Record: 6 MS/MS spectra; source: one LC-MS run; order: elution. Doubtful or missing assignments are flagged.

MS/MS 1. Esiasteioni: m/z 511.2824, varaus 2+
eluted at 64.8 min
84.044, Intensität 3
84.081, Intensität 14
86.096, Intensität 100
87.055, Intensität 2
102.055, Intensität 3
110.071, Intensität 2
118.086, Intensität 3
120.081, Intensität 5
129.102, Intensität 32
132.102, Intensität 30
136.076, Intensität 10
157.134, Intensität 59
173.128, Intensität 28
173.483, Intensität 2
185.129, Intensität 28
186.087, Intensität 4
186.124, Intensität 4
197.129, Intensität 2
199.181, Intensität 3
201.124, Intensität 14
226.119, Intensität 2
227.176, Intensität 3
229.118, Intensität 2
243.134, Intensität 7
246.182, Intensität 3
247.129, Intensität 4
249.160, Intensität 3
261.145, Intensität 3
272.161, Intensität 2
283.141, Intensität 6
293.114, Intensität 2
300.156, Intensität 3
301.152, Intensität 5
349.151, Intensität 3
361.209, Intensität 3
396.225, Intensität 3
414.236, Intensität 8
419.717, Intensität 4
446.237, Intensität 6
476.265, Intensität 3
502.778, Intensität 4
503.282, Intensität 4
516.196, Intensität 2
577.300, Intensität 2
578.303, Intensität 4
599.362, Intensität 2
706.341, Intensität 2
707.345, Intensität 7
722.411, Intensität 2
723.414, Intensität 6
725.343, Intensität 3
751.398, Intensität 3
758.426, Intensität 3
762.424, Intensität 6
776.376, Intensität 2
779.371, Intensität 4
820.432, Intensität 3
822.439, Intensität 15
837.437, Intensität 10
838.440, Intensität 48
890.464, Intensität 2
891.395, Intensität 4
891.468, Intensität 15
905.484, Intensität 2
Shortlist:
#1 ALDGKIYEL: tentative, 55%
#2 IADKISFDL: doubtful, 10%
#3 none of these: doubtful, 35%
The fragments do not clearly separate these candidates.
Annotated peaks for the first candidate:
84.044, Intensität 3 (imm E-H2O)
84.081, Intensität 14 (imm K-NH3)
86.096, Intensität 100 (imm L/I)
87.055, Intensität 2 (?)
102.055, Intensität 3 (imm E)
110.071, Intensität 2 (?)
118.086, Intensität 3 (?)
120.081, Intensität 5 (?)
129.102, Intensität 32 (?)
132.102, Intensität 30 (y1)
136.076, Intensität 10 (imm Y)
157.134, Intensität 59 (a2)
173.128, Intensität 28 (?)
173.483, Intensität 2 (?)
185.129, Intensität 28 (b2)
186.087, Intensität 4 (?)
186.124, Intensität 4 (GK internal)
197.129, Intensität 2 (?)
199.181, Intensität 3 (?)
201.124, Intensität 14 (LD-CO internal)
226.119, Intensität 2 (?)
227.176, Intensität 3 (?)
229.118, Intensität 2 (LD internal)
243.134, Intensität 7 (y2-H2O)
246.182, Intensität 3 (?)
247.129, Intensität 4 (?)
249.160, Intensität 3 (?)
261.145, Intensität 3 (y2)
272.161, Intensität 2 (a3)
283.141, Intensität 6 (?)
293.114, Intensität 2 (YE internal)
300.156, Intensität 3 (b3)
301.152, Intensität 5 (DGK internal)
349.151, Intensität 3 (?)
361.209, Intensität 3 (?)
396.225, Intensität 3 (?)
414.236, Intensität 8 (LDGK internal)
419.717, Intensität 4 (?)
446.237, Intensität 6 (?)
476.265, Intensität 3 (?)
502.778, Intensität 4 (?)
503.282, Intensität 4 (?)
516.196, Intensität 2 (?)
577.300, Intensität 2 (?)
578.303, Intensität 4 (?)
599.362, Intensität 2 (?)
706.341, Intensität 2 (?)
707.345, Intensität 7 (?)
722.411, Intensität 2 (y6)
723.414, Intensität 6 (?)
725.343, Intensität 3 (?)
751.398, Intensität 3 (?)
758.426, Intensität 3 (?)
762.424, Intensität 6 (?)
776.376, Intensität 2 (?)
779.371, Intensität 4 (?)
820.432, Intensität 3 (?)
822.439, Intensität 15 (?)
837.437, Intensität 10 (y7)
838.440, Intensität 48 (?)
890.464, Intensität 2 (b8)
891.395, Intensität 4 (?)
891.468, Intensität 15 (?)
905.484, Intensität 2 (?)

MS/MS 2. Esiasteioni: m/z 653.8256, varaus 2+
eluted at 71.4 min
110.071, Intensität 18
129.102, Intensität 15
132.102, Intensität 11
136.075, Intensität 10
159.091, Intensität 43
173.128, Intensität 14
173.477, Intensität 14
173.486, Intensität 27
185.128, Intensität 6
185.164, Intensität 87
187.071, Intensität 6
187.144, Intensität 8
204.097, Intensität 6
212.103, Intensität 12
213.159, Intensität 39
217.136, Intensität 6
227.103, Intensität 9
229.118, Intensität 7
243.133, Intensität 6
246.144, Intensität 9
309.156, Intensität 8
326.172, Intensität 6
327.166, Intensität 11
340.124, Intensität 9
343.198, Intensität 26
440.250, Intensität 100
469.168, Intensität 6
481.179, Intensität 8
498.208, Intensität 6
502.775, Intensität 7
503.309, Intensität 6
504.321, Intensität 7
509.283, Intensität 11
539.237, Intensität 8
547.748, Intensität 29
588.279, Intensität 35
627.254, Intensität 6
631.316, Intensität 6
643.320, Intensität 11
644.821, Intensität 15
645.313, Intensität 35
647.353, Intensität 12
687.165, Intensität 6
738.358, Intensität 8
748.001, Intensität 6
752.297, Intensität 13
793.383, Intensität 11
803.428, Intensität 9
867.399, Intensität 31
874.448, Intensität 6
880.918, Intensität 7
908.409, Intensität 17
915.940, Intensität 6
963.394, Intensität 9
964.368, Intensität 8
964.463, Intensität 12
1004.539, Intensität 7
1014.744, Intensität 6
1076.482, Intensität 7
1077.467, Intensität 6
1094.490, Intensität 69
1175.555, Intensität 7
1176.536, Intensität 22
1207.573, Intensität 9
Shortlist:
#1 VLWDSHEPPNL: confident, 99%
Modified residues: none
Chemical formula: C60H87N15O18
Monoisotopic mass: 1305.6354 Da
Error: +1.0 ppm
Taxon: Homo sapiens
Annotated peaks:
110.071, Intensität 18 (imm H)
129.102, Intensität 15 (?)
132.102, Intensität 11 (y1)
136.075, Intensität 10 (?)
159.091, Intensität 43 (imm W)
173.128, Intensität 14 (?)
173.477, Intensität 14 (?)
173.486, Intensität 27 (?)
185.128, Intensität 6 (?)
185.164, Intensität 87 (a2)
187.071, Intensität 6 (?)
187.144, Intensität 8 (?)
204.097, Intensität 6 (?)
212.103, Intensität 12 (PN internal)
213.159, Intensität 39 (b2)
217.136, Intensität 6 (?)
227.103, Intensität 9 (EP internal)
229.118, Intensität 7 (y2-NH3)
243.133, Intensität 6 (?)
246.144, Intensität 9 (y2)
309.156, Intensität 8 (PPN internal)
326.172, Intensität 6 (y3-NH3)
327.166, Intensität 11 (?)
340.124, Intensität 9 (DSH internal)
343.198, Intensität 26 (y3)
440.250, Intensität 100 (y4)
469.168, Intensität 6 (DSHE internal)
481.179, Intensität 8 (?)
498.208, Intensität 6 (?)
502.775, Intensität 7 (?)
503.309, Intensität 6 (?)
504.321, Intensität 7 (?)
509.283, Intensität 11 (?)
539.237, Intensität 8 (y9-NH3²⁺)
547.748, Intensität 29 (y9²⁺)
588.279, Intensität 35 (b10²⁺)
627.254, Intensität 6 (?)
631.316, Intensität 6 (?)
643.320, Intensität 11 (?)
644.821, Intensität 15 (parent-H2O²⁺)
645.313, Intensität 35 (parent-NH3²⁺)
647.353, Intensität 12 (?)
687.165, Intensität 6 (?)
738.358, Intensität 8 (b6)
748.001, Intensität 6 (?)
752.297, Intensität 13 (?)
793.383, Intensität 11 (y7)
803.428, Intensität 9 (?)
867.399, Intensität 31 (b7)
874.448, Intensität 6 (?)
880.918, Intensität 7 (?)
908.409, Intensität 17 (y8)
915.940, Intensität 6 (?)
963.394, Intensität 9 (?)
964.368, Intensität 8 (?)
964.463, Intensität 12 (?)
1004.539, Intensität 7 (?)
1014.744, Intensität 6 (?)
1076.482, Intensität 7 (y9-H2O)
1077.467, Intensität 6 (y9-NH3)
1094.490, Intensität 69 (y9)
1175.555, Intensität 7 (b10)
1176.536, Intensität 22 (?)
1207.573, Intensität 9 (y10)

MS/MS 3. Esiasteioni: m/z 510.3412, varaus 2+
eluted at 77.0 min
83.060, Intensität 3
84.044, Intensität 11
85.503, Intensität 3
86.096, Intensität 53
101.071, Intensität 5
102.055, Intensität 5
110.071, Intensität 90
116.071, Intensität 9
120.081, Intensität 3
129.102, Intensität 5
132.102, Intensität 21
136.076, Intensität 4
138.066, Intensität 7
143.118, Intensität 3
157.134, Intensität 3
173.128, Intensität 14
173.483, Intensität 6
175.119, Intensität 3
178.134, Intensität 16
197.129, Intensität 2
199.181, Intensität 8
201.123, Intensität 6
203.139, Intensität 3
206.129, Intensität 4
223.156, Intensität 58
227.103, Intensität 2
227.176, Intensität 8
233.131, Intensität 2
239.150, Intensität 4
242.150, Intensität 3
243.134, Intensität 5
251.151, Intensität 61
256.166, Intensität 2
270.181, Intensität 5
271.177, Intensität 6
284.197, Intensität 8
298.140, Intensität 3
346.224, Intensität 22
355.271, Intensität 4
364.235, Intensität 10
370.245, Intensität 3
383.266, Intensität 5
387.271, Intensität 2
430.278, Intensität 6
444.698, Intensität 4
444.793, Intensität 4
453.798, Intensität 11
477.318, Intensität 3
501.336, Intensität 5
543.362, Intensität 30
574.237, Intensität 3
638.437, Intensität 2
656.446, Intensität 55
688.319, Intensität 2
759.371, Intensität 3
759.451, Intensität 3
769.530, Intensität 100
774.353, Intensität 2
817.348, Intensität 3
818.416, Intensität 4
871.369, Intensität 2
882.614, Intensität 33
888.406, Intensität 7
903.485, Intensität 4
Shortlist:
#1 HLLLGVVRI: confident, 99%
Modified residues: none
Chemical formula: C48H86N14O10
Monoisotopic mass: 1018.6651 Da
Error: +2.7 ppm
Annotated peaks:
83.060, Intensität 3 (?)
84.044, Intensität 11 (?)
85.503, Intensität 3 (?)
86.096, Intensität 53 (imm L/I)
101.071, Intensität 5 (?)
102.055, Intensität 5 (?)
110.071, Intensität 90 (imm H)
116.071, Intensität 9 (?)
120.081, Intensität 3 (?)
129.102, Intensität 5 (?)
132.102, Intensität 21 (y1)
136.076, Intensität 4 (?)
138.066, Intensität 7 (?)
143.118, Intensität 3 (?)
157.134, Intensität 3 (?)
173.128, Intensität 14 (?)
173.483, Intensität 6 (?)
175.119, Intensität 3 (?)
178.134, Intensität 16 (?)
197.129, Intensität 2 (?)
199.181, Intensität 8 (LL-CO internal)
201.123, Intensität 6 (?)
203.139, Intensität 3 (?)
206.129, Intensität 4 (?)
223.156, Intensität 58 (a2)
227.103, Intensität 2 (?)
227.176, Intensität 8 (LL internal)
233.131, Intensität 2 (?)
239.150, Intensität 4 (?)
242.150, Intensität 3 (?)
243.134, Intensität 5 (?)
251.151, Intensität 61 (b2)
256.166, Intensität 2 (GVV internal)
270.181, Intensität 5 (LGV internal)
271.177, Intensität 6 (y2-NH3)
284.197, Intensität 8 (LLG internal)
298.140, Intensität 3 (?)
346.224, Intensität 22 (b3-H2O)
355.271, Intensität 4 (?)
364.235, Intensität 10 (b3)
370.245, Intensität 3 (y3-NH3)
383.266, Intensität 5 (LLGV internal)
387.271, Intensität 2 (y3)
430.278, Intensität 6 (?)
444.698, Intensität 4 (?)
444.793, Intensität 4 (b8²⁺)
453.798, Intensität 11 (?)
477.318, Intensität 3 (b4)
501.336, Intensität 5 (parent-H2O²⁺)
543.362, Intensität 30 (y5)
574.237, Intensität 3 (?)
638.437, Intensität 2 (?)
656.446, Intensität 55 (y6)
688.319, Intensität 2 (?)
759.371, Intensität 3 (?)
759.451, Intensität 3 (?)
769.530, Intensität 100 (y7)
774.353, Intensität 2 (?)
817.348, Intensität 3 (?)
818.416, Intensität 4 (?)
871.369, Intensität 2 (?)
882.614, Intensität 33 (y8)
888.406, Intensität 7 (?)
903.485, Intensität 4 (?)

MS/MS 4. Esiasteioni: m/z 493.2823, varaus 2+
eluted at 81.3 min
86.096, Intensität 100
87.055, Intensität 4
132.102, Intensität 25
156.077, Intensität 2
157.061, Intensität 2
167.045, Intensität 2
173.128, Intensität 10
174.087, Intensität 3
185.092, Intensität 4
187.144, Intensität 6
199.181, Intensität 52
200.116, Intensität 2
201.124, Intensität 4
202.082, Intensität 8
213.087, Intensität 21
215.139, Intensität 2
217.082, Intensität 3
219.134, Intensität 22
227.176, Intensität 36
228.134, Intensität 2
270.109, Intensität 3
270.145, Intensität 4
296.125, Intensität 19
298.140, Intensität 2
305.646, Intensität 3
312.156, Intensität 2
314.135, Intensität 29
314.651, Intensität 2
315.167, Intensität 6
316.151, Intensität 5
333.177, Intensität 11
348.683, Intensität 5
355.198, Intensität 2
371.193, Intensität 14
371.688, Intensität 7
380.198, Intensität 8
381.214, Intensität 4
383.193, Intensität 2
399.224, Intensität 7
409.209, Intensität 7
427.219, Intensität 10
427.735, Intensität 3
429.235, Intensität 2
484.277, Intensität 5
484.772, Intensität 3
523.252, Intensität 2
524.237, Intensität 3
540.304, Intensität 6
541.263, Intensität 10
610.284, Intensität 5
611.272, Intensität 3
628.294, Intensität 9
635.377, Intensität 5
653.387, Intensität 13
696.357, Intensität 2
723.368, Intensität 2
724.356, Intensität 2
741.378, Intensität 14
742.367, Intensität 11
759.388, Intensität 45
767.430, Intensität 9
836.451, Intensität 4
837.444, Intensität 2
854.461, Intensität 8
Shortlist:
#1 LLPDTINSI: confident, 99%
Modified residues: none
Chemical formula: C44H76N10O15
Monoisotopic mass: 984.5492 Da
Error: +0.9 ppm
Taxon: Homo sapiens
Annotated peaks:
86.096, Intensität 100 (imm L/I)
87.055, Intensität 4 (imm N)
132.102, Intensität 25 (y1)
156.077, Intensität 2 (?)
157.061, Intensität 2 (?)
167.045, Intensität 2 (?)
173.128, Intensität 10 (?)
174.087, Intensität 3 (NS-CO internal)
185.092, Intensität 4 (PD-CO internal)
187.144, Intensität 6 (TI-CO internal)
199.181, Intensität 52 (a2)
200.116, Intensität 2 (?)
201.124, Intensität 4 (y2-H2O)
202.082, Intensität 8 (NS internal)
213.087, Intensität 21 (PD internal)
215.139, Intensität 2 (TI internal)
217.082, Intensität 3 (DT internal)
219.134, Intensität 22 (y2)
227.176, Intensität 36 (b2)
228.134, Intensität 2 (IN internal)
270.109, Intensität 3 (?)
270.145, Intensität 4 (?)
296.125, Intensität 19 (PDT-H2O internal)
298.140, Intensität 2 (?)
305.646, Intensität 3 (?)
312.156, Intensität 2 (?)
314.135, Intensität 29 (PDT internal)
314.651, Intensität 2 (?)
315.167, Intensität 6 (y3-H2O)
316.151, Intensität 5 (y3-NH3)
333.177, Intensität 11 (y3)
348.683, Intensität 5 (?)
355.198, Intensität 2 (?)
371.193, Intensität 14 (?)
371.688, Intensität 7 (?)
380.198, Intensität 8 (?)
381.214, Intensität 4 (?)
383.193, Intensität 2 (?)
399.224, Intensität 7 (?)
409.209, Intensität 7 (?)
427.219, Intensität 10 (LPDT internal)
427.735, Intensität 3 (?)
429.235, Intensität 2 (y4-NH3)
484.277, Intensität 5 (parent-H2O²⁺)
484.772, Intensität 3 (parent-NH3²⁺)
523.252, Intensität 2 (?)
524.237, Intensität 3 (?)
540.304, Intensität 6 (b5)
541.263, Intensität 10 (PDTIN internal)
610.284, Intensität 5 (?)
611.272, Intensität 3 (?)
628.294, Intensität 9 (PDTINS internal)
635.377, Intensität 5 (b6-H2O)
653.387, Intensität 13 (b6)
696.357, Intensität 2 (?)
723.368, Intensität 2 (?)
724.356, Intensität 2 (?)
741.378, Intensität 14 (y7-H2O)
742.367, Intensität 11 (y7-NH3)
759.388, Intensität 45 (y7)
767.430, Intensität 9 (b7)
836.451, Intensität 4 (b8-H2O)
837.444, Intensität 2 (b8-NH3)
854.461, Intensität 8 (b8)

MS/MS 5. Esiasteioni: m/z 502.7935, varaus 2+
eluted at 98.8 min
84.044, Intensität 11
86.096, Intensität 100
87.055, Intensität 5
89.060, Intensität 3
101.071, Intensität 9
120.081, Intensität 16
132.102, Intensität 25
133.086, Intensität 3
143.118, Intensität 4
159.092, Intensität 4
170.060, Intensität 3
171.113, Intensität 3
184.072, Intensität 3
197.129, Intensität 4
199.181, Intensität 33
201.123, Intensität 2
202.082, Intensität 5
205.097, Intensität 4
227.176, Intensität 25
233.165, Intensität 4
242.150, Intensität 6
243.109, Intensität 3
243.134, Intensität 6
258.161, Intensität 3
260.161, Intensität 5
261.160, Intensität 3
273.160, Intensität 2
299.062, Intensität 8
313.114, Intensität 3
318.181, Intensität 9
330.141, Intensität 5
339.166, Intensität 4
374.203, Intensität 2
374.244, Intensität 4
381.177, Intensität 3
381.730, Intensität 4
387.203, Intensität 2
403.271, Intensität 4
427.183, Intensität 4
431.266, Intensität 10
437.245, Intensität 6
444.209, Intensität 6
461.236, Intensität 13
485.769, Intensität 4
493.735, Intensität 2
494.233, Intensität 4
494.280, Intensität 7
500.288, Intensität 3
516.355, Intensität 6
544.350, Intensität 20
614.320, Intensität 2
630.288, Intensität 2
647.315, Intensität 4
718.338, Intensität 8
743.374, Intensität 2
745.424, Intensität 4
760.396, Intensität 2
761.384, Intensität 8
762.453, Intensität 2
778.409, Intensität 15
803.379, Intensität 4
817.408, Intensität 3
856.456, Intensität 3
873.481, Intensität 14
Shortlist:
#1 ILFGLSNQL: confident, 99%
Modified residues: none
Chemical formula: C47H77N11O13
Monoisotopic mass: 1003.5702 Da
Error: +2.2 ppm
Taxon: Homo sapiens
Annotated peaks:
84.044, Intensität 11 (imm Q-NH3)
86.096, Intensität 100 (imm L/I)
87.055, Intensität 5 (imm N)
89.060, Intensität 3 (?)
101.071, Intensität 9 (imm Q)
120.081, Intensität 16 (imm F)
132.102, Intensität 25 (y1)
133.086, Intensität 3 (?)
143.118, Intensität 4 (GL-CO internal)
159.092, Intensität 4 (?)
170.060, Intensität 3 (?)
171.113, Intensität 3 (GL internal)
184.072, Intensität 3 (SN-H2O internal)
197.129, Intensität 4 (?)
199.181, Intensität 33 (a2)
201.123, Intensität 2 (LS internal)
202.082, Intensität 5 (SN internal)
205.097, Intensität 4 (FG internal)
227.176, Intensität 25 (b2)
233.165, Intensität 4 (LF-CO internal)
242.150, Intensität 6 (y2-H2O)
243.109, Intensität 3 (NQ internal)
243.134, Intensität 6 (y2-NH3)
258.161, Intensität 3 (?)
260.161, Intensität 5 (y2)
261.160, Intensität 3 (LF internal)
273.160, Intensität 2 (?)
299.062, Intensität 8 (?)
313.114, Intensität 3 (?)
318.181, Intensität 9 (LFG internal)
330.141, Intensität 5 (SNQ internal)
339.166, Intensität 4 (?)
374.203, Intensität 2 (y3)
374.244, Intensität 4 (b3)
381.177, Intensität 3 (?)
381.730, Intensität 4 (?)
387.203, Intensität 2 (?)
403.271, Intensität 4 (a4)
427.183, Intensität 4 (?)
431.266, Intensität 10 (b4)
437.245, Intensität 6 (?)
444.209, Intensität 6 (y4-NH3)
461.236, Intensität 13 (y4)
485.769, Intensität 4 (?)
493.735, Intensität 2 (?)
494.233, Intensität 4 (?)
494.280, Intensität 7 (parent-NH3²⁺)
500.288, Intensität 3 (?)
516.355, Intensität 6 (a5)
544.350, Intensität 20 (b5)
614.320, Intensität 2 (y6-NH3)
630.288, Intensität 2 (?)
647.315, Intensität 4 (?)
718.338, Intensität 8 (?)
743.374, Intensität 2 (?)
745.424, Intensität 4 (b7)
760.396, Intensität 2 (y7-H2O)
761.384, Intensität 8 (y7-NH3)
762.453, Intensität 2 (?)
778.409, Intensität 15 (y7)
803.379, Intensität 4 (?)
817.408, Intensität 3 (?)
856.456, Intensität 3 (b8-NH3)
873.481, Intensität 14 (b8)

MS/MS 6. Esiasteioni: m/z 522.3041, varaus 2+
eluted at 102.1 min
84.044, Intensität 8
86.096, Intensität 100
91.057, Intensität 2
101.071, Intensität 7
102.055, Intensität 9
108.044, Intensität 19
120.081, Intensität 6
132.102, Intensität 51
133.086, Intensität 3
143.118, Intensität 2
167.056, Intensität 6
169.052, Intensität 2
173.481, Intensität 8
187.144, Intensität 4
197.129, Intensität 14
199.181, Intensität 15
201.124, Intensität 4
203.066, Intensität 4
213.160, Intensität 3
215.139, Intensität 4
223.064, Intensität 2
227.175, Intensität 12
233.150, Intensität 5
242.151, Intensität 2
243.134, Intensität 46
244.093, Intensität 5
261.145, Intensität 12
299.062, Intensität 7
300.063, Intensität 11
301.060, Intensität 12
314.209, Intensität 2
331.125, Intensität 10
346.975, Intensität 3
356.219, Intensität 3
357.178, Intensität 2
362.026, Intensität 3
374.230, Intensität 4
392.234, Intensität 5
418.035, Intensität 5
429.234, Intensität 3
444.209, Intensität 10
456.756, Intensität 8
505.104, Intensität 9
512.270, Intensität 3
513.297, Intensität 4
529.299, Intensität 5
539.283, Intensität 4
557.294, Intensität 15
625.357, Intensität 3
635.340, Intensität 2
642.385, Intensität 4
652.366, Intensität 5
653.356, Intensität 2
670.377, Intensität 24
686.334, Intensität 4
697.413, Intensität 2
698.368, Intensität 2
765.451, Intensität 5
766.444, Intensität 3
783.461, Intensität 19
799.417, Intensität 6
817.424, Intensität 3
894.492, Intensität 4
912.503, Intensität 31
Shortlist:
#1 LLSDQILEL: confident, 98%
Modified residues: none
Chemical formula: C47H82N10O16
Monoisotopic mass: 1042.5910 Da
Error: +2.5 ppm
Taxon: Homo sapiens
Annotated peaks:
84.044, Intensität 8 (imm E-H2O)
86.096, Intensität 100 (imm L/I)
91.057, Intensität 2 (?)
101.071, Intensität 7 (imm Q)
102.055, Intensität 9 (imm E)
108.044, Intensität 19 (?)
120.081, Intensität 6 (?)
132.102, Intensität 51 (y1)
133.086, Intensität 3 (?)
143.118, Intensität 2 (?)
167.056, Intensität 6 (?)
169.052, Intensität 2 (?)
173.481, Intensität 8 (?)
187.144, Intensität 4 (?)
197.129, Intensität 14 (?)
199.181, Intensität 15 (a2)
201.124, Intensität 4 (LS internal)
203.066, Intensität 4 (SD internal)
213.160, Intensität 3 (?)
215.139, Intensität 4 (?)
223.064, Intensität 2 (?)
227.175, Intensität 12 (b2)
233.150, Intensität 5 (?)
242.151, Intensität 2 (QI internal)
243.134, Intensität 46 (y2-H2O)
244.093, Intensität 5 (DQ internal)
261.145, Intensität 12 (y2)
299.062, Intensität 7 (?)
300.063, Intensität 11 (?)
301.060, Intensität 12 (?)
314.209, Intensität 2 (b3)
331.125, Intensität 10 (SDQ internal)
346.975, Intensität 3 (?)
356.219, Intensität 3 (y3-H2O)
357.178, Intensität 2 (DQI internal)
362.026, Intensität 3 (?)
374.230, Intensität 4 (y3)
392.234, Intensität 5 (?)
418.035, Intensität 5 (?)
429.234, Intensität 3 (b4)
444.209, Intensität 10 (LSDQ internal)
456.756, Intensität 8 (?)
505.104, Intensität 9 (?)
512.270, Intensität 3 (?)
513.297, Intensität 4 (parent-H2O²⁺)
529.299, Intensität 5 (a5)
539.283, Intensität 4 (b5-H2O)
557.294, Intensität 15 (b5)
625.357, Intensität 3 (?)
635.340, Intensität 2 (?)
642.385, Intensität 4 (a6)
652.366, Intensität 5 (b6-H2O)
653.356, Intensität 2 (b6-NH3)
670.377, Intensität 24 (b6)
686.334, Intensität 4 (?)
697.413, Intensität 2 (?)
698.368, Intensität 2 (?)
765.451, Intensität 5 (b7-H2O)
766.444, Intensität 3 (?)
783.461, Intensität 19 (b7)
799.417, Intensität 6 (y7-H2O)
817.424, Intensität 3 (y7)
894.492, Intensität 4 (b8-H2O)
912.503, Intensität 31 (b8)

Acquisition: Sample from Homo sapiens. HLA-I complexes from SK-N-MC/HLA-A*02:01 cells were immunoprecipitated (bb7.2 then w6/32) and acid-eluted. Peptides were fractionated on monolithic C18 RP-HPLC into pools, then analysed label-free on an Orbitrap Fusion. Keep in mind that nobody digested this sample with a protease before measuring it. MS2 spectra: HCD, acquired on Orbitrap Fusion.